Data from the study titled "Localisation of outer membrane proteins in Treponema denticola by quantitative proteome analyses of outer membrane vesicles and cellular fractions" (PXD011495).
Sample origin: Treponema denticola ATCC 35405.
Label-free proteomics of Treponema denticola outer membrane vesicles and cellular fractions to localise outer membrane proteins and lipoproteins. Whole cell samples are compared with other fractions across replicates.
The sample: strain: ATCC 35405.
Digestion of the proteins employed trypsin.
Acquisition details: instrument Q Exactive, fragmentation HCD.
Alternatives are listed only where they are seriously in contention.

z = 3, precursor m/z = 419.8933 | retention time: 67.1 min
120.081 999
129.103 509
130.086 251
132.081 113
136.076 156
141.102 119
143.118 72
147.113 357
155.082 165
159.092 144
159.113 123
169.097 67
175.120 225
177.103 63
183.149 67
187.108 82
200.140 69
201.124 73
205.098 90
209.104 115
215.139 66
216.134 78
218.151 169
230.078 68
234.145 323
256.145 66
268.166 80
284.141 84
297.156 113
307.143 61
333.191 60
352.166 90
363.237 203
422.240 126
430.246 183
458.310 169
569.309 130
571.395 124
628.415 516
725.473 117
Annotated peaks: y1 +K 147.11; y2 +A 218.15; y4 +GF 422.24; y5 +F 569.31; b2 +AK 200.14; y1-H2O 129.10; y1-NH3 130.09; y2-NH3 201.12; y6-NH3^2 333.19; b3-H2O 297.16; int(FGF) 352.17; Imm-F 120.08
Best hit: AKDNFLFGFAK
P(correct): 0.99
PTMs: none | Elemental formula: C61H88N14O15 | Precursor error: +2.2 ppm | Explained intensity: 44% | Cleavages seen: 5 of 10 | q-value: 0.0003 | Protein match: ABC transporter, ATP-binding protein (TDE_0045, Q73RP0) | Species: Treponema denticola
Further peaks fit a co-eluting peptide: LPGLAVLR (2+, m/z 419.78): y1 175.12; b3 268.17; y4 458.31; y5 571.40; y6 628.42; y7 725.47